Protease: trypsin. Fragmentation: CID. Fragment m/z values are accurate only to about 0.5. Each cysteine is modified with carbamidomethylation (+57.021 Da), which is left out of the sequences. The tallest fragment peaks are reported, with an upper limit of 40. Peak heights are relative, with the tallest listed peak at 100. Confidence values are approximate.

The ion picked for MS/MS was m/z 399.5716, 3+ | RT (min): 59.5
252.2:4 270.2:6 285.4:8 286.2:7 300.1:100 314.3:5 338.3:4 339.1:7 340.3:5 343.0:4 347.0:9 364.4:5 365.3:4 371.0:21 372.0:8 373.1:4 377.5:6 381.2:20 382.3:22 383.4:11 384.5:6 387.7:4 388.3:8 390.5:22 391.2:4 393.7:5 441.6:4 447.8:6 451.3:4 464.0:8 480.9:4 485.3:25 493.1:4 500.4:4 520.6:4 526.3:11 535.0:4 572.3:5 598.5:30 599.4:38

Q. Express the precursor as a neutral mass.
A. 1195.693 Da, which is the difference m/z − 1.00728 multiplied by 3.

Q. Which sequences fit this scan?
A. {"KAGDIIPEVVR": 0.95}

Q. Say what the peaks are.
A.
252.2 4 n/a
270.2 6 n/a
285.4 8 n/a
286.2 7 n/a
300.1 100 y5^2 or b6^2
314.3 5 n/a
338.3 4 n/a
339.1 7 n/a
340.3 5 n/a
343.0 4 n/a
347.0 9 n/a
364.4 5 n/a
365.3 4 n/a
371.0 21 n/a
372.0 8 n/a
373.1 4 n/a
377.5 6 n/a
381.2 20 n/a
382.3 22 n/a
383.4 11 n/a
384.5 6 n/a
387.7 4 n/a
388.3 8 n/a
390.5 22 n/a
391.2 4 n/a
393.7 5 n/a
441.6 4 n/a
447.8 6 n/a
451.3 4 n/a
464.0 8 n/a
480.9 4 n/a
485.3 25 b5
493.1 4 n/a
500.4 4 n/a
520.6 4 n/a
526.3 11 n/a
535.0 4 n/a
572.3 5 n/a
598.5 30 b6
599.4 38 y5

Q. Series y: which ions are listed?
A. y5.

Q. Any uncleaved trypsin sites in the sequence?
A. Uncut after K1; total 1.